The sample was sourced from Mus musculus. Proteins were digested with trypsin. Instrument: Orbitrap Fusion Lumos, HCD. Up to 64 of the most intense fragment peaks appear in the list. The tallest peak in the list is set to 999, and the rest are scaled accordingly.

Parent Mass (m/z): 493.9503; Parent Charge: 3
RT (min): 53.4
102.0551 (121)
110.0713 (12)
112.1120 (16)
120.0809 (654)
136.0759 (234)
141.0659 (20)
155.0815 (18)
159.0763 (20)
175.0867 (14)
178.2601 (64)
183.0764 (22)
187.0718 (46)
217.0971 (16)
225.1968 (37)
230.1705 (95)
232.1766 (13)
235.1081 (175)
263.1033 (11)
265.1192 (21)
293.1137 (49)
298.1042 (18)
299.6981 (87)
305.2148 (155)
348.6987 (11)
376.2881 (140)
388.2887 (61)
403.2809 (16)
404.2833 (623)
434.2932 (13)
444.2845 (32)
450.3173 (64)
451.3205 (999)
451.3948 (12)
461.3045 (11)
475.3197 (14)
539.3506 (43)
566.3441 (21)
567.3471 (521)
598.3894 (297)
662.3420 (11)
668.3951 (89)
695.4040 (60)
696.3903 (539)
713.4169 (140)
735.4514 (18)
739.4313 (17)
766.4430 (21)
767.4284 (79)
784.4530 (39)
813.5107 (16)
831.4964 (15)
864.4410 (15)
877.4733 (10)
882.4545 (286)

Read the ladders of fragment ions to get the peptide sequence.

For the precursor at m/z 493.9503 in charge state 3+, the neutral mass is 1478.829 Da.

The y series goes from the C-terminus, and its starting value is water plus a proton (19.018):
y1 451.3205: +432.3027 = K(+304.21)
y2 598.3894: +147.0689 = F
y3 713.4169: +115.0275 = D
y4 784.4530: +71.0361 = A
From the last y ion up to MH+: 695.38 = unidentified residues

The b ladder begins at 1.007 (a proton) and is read from the N-terminus:
b1 404.2833: +403.2760 = V with the terminal +304.21
b2 567.3471: +163.0638 = Y
b3 696.3903: +129.0432 = E
b4 767.4284: +71.0381 = A
b5 882.4545: +115.0261 = D
Between the last b ion and the whole peptide (MH+ - H2O): 579.37 = tentatively F + K(+304.21), order unknown

Matched to (tmtpro)-VYEADFK(tmtpro), 1478.827 Da calc.

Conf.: secure, 99%
Peak labels:
y1: 451.3205
y2: 598.3894
y2 2+: 299.6981
y3: 713.4169
y4: 784.4530
b1: 404.2833
b2: 567.3471
b3: 696.3903
b4: 767.4284
b5: 882.4545
y1-NH3: 434.2932
y3-H2O: 695.4040
y3-NH3 2+: 348.6987
y4-H2O: 766.4430
b5-H2O: 864.4410
a1: 376.2881
a2: 539.3506
a3: 668.3951
a4: 739.4313
int AD-CO: 159.0763
int AD: 187.0718
int DF-CO: 235.1081
int DF: 263.1033
int YE-CO: 265.1192
int YE: 293.1137
immonium E: 102.0551
immonium F: 120.0809
immonium Y: 136.0759
intact tag: 305.2148